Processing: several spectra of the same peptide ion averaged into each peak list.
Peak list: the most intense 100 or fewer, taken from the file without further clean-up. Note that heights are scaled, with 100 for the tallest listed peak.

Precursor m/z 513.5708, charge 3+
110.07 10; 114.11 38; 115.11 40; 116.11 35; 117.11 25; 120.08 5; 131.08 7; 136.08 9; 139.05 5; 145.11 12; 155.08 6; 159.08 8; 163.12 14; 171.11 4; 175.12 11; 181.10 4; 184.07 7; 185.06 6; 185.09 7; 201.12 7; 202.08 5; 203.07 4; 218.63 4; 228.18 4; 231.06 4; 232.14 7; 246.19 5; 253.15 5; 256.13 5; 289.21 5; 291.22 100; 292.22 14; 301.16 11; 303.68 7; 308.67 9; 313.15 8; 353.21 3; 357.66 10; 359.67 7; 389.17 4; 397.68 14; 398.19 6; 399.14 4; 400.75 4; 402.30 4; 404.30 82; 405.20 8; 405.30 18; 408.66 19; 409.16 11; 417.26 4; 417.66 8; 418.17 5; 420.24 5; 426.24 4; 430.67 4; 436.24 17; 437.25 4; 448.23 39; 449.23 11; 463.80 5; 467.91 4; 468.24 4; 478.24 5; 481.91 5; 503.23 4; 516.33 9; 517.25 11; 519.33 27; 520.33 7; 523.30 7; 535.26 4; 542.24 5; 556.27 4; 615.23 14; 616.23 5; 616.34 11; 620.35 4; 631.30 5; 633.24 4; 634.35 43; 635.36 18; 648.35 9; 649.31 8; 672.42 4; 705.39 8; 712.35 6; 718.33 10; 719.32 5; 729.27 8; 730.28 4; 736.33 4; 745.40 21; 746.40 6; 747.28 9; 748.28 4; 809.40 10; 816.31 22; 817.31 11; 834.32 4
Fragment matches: 114.11 [reporter]; 115.11 [reporter]; 116.11 [reporter]; 117.11 [reporter]; 120.08 [Imm-F]; 131.08 [int SA-CO]; 145.11 [tag ion]; 159.08 [int SA]; 184.07 [int SN-H2O]; 202.08 [int SN]; 203.07 [int DD-CO]; 231.06 [int DD]; 232.14 [b1]; 291.22 [y1]; 292.22 [y1 13C]; 301.16 [b2-H3PO4]; 399.14 [b2]; 404.30 [y2]; 405.30 [y2 13C]; 448.23 [b3-H3PO4]; 449.23 [b3-H3PO4 13C]; 519.33 [y3]; 520.33 [y3 13C]; 535.26 [b4-H3PO4]; 615.23 [b4-H2O]; 616.23 [b4-H2O 13C]; 616.34 [y4-H2O]; 633.24 [b4]; 634.35 [y4]; 635.36 [y4 13C]; 649.31 [b5-H3PO4]; 705.39 [y5]; 729.27 [b5-H2O]; 730.28 [b5-H2O 13C]; 736.33 [b6-H3PO4]; 747.28 [b5]; 748.28 [b5 13C]; 816.31 [b6-H2O]; 817.31 [b6-H2O 13C]; 834.32 [b6]
Peptide call: [+144.1021]-SS[+79.9663]FSNSADDIK[+144.1021]
ID confidence: 0.95
Modified residues: an iTRAQ 4-plex tag on the N-terminus, phosphorylation on S2 and an iTRAQ 4-plex tag on K11 | Theoretical neutral mass: 1537.6905 Da | Explained intensity: 62% | Organism: Mus musculus | Order not fixed by the main ion series: F3-S4

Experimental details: The biological material was derived from Mus musculus. Precursors were fragmented using HCD.